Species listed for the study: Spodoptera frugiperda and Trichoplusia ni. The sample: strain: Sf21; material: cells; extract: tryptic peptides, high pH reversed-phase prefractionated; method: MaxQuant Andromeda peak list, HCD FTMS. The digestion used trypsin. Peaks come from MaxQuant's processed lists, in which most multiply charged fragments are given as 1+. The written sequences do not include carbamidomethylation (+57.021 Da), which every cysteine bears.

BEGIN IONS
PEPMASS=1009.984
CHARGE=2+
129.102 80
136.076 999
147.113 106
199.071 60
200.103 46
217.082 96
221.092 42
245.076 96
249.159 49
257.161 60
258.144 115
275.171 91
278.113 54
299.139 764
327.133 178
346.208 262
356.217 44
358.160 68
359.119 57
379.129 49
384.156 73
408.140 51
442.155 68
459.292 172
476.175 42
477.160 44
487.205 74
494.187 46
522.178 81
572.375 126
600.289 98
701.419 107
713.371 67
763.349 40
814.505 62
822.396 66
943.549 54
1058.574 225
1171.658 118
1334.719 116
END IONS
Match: YYGGN(+0.98)EYIDEIELLAQK (confidence 90%)
PTMs: deamidation on N5
Chemical formula: C92H135N19O32
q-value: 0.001
Measured neutral mass: 2017.953 Da
Residues whose order the peaks leave open: G4-E6
Explained peaks: {"147.113": "y1", "275.171": "y2", "346.208": "y3", "459.292": "y4", "572.375": "y5", "701.419": "y6", "814.505": "y7", "943.549": "y8", "1058.574": "y9", "1171.658": "y10", "1334.719": "y11", "327.133": "b2", "384.156": "b3", "129.102": "y1-H2O", "257.161": "y2-H2O", "258.144": "y2-NH3", "299.139": "a2", "200.103": "int(AQ)", "217.082": "int(N(+0.98)E-CO)", "221.092": "int(YG)", "245.076": "int(N(+0.98)E)", "278.113": "int(YGG)", "356.217": "int(IEL)", "358.160": "int(IDE)", "359.119": "int(GGN(+0.98)E)", "408.140": "int(N(+0.98)EY)", "487.205": "int(DEIE)", "136.076": "Imm-Y"}